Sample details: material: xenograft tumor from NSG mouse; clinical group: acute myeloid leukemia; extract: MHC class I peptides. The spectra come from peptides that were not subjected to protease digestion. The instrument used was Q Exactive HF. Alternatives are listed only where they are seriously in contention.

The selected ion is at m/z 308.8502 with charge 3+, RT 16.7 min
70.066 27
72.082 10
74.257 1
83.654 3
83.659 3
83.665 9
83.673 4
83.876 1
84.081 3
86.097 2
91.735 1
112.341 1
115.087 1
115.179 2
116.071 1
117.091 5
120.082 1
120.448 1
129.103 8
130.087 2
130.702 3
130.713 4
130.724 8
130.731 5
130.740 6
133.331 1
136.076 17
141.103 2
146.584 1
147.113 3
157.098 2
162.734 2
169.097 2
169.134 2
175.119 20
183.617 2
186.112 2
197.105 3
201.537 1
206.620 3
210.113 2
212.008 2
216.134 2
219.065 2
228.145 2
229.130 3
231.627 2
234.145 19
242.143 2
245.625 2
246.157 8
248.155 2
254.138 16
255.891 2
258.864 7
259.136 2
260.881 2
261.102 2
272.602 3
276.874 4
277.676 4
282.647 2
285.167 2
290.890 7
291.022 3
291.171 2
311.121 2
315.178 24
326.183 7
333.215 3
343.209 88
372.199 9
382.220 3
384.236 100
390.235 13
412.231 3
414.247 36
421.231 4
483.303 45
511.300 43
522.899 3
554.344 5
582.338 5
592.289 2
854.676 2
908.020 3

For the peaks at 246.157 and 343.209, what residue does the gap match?
The step is 97.052; proline (P) has residue mass 97.053 and matches it.

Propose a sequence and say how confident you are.
ARSPVAPAR, 99%

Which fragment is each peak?
* 70.066 = imm P
* 72.082 = imm V
* 141.103 = internal AP-CO
* 169.097 = internal AP
* 175.119 = y1
* 206.620 = b4(2+)
* 228.145 = b2
* 229.130 = y2-NH3
* 246.157 = y2
* 315.178 = b3
* 326.183 = y3-NH3
* 343.209 = y3
* 384.236 = a4
* 412.231 = b4
* 414.247 = y4
* 483.303 = a5
* 511.300 = b5
* 554.344 = a6
* 582.338 = b6
Probable co-eluting peptide: GRASYGVSK (3+), giving y1 147.113, y2 234.145, b3 285.167, y3 333.215, b4 372.199, y4 390.235, b6 592.289